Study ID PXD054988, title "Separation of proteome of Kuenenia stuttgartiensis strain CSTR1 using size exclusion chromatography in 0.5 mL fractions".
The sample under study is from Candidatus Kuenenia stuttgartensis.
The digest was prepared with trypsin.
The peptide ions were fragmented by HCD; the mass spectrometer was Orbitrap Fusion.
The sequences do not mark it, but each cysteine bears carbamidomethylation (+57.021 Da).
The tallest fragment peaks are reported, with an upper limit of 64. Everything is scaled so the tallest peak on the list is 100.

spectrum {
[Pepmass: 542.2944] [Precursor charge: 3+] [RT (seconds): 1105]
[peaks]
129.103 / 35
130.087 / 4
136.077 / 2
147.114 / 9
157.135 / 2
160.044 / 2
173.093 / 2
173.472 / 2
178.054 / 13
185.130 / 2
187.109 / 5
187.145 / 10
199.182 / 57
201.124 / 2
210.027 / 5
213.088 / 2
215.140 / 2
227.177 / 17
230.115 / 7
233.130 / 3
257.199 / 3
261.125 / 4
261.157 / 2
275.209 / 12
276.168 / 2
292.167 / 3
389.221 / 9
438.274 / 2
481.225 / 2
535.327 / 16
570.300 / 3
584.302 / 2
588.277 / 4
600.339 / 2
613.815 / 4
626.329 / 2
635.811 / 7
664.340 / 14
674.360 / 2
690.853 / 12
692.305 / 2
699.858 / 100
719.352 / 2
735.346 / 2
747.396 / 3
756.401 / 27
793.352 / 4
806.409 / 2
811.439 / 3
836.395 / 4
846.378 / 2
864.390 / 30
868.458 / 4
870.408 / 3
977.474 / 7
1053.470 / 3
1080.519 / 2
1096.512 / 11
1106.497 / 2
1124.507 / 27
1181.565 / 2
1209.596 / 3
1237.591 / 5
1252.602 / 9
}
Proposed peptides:
* IIATSGRDFEPYKK (0.99)
Modified residues: none | Chemical formula: C74H117N19O22 | Error: -0.4 ppm | Explained intensity: 64% | Protein match: Putative ribokinase RbsK (rbsK, Q1PYW4) | Location: 66-79 | Taxon: Kuenenia stuttgartiensis | Precursor neutral mass: 1623.861 Da | Order not fixed by the main ion series: G6-D8, F9-E10
Identified fragments: 147.11 = y1, 275.21 = y2, 438.27 = y3, 535.33 = y4, 811.44 = y6, 570.30 = y9^2+, 613.82 = y10^2+, 664.34 = y11^2+, 699.86 = y12^2+, 756.40 = y13^2+, 227.18 = b2, 129.10 = y1-H2O, 130.09 = y1-NH3, 257.20 = y2-H2O, 1209.60 = y10-NH3, 690.85 = y12-H2O^2+, 747.40 = y13-H2O^2+, 199.18 = a2, 157.14 = int IA-CO, 173.09 = int AT, 185.13 = int IA, 233.13 = int PY-CO, 261.13 = int PY, 292.17 = int YK, 389.22 = int PYK, 136.08 = imm(Y)